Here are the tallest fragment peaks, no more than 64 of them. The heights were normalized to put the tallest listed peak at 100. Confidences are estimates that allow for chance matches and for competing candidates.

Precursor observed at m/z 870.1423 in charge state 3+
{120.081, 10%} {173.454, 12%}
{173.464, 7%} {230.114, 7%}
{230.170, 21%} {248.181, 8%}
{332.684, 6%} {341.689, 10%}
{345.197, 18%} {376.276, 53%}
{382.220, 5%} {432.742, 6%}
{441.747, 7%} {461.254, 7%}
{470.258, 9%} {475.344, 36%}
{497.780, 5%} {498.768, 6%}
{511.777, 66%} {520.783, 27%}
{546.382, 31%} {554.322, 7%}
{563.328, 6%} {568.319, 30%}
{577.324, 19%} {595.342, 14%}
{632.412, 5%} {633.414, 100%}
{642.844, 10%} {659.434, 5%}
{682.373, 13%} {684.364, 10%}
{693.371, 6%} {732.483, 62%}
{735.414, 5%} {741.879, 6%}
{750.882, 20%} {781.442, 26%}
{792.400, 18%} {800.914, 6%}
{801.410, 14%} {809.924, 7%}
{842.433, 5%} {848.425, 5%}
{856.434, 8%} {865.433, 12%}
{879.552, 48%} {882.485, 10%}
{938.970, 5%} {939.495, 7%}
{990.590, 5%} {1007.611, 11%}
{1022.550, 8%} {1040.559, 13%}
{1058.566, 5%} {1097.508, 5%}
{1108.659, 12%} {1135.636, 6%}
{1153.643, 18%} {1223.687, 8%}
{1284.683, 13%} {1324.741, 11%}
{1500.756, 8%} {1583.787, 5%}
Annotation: 120.081 = Imm-F | 230.114 = internal TQ | 230.170 = tag ion | 332.684 = b4-18^2 | 341.689 = b4^2 | 345.197 = b1 | 376.276 = y1 | 382.220 = b5-18^2 | 432.742 = b6-18^2 | 441.747 = b6^2 | 461.254 = b7-18^2 | 470.258 = b7^2 | 475.344 = y2 | 511.777 = b8-18^2 | 520.783 = b8^2 | 546.382 = y3 | 568.319 = b9-18^2 | 577.324 = b9^2 | 595.342 = b3 | 633.414 = y4 | 642.844 = b10^2 | 682.373 = b4 | 684.364 = b11-18^2 | 693.371 = b11^2 | 732.483 = y5 | 741.879 = b12-18^2 | 750.882 = b12^2 | 781.442 = b5 | 792.400 = b13-18^2 | 801.410 = b13^2 | 856.434 = b14-18^2 | 865.433 = b14^2 | 879.552 = y6 | 882.485 = b6 | 938.970 = b15^2 | 990.590 = y7-17 | 1007.611 = y7 | 1022.550 = b8-18 | 1040.559 = b8 | 1108.659 = y8 | 1135.636 = b9-18 | 1153.643 = b9 | 1223.687 = y9 | 1284.683 = b10 | 1324.741 = y10 | 1500.756 = b12 | 1583.787 = b13-18
Assignment: (tmt)-N(deam)LHSVTGTLMTDTQFVSAVK(tmt)
Confidence: 0.99
Chemical formula: C109[13C]8H192N26[15N]2O36S; Calculated monoisotopic mass: 2607.3984 Da; Bond coverage: 18 of 19; Source protein: A-kinase anchor protein 3 (AKAP3, O75969); Protein's organism: Homo sapiens; Observed mass: 2607.405 Da; Order not fixed by the main ion series: L2-H3

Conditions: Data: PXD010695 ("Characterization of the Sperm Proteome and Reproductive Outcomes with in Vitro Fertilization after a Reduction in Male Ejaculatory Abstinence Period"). In terms of species, the sample is from Homo sapiens. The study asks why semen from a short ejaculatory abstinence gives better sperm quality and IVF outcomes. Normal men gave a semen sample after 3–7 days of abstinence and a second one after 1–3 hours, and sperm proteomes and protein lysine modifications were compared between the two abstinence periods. enzyme=trypsin. The mass spectrometer used was Orbitrap Fusion, with HCD as the fragmentation method.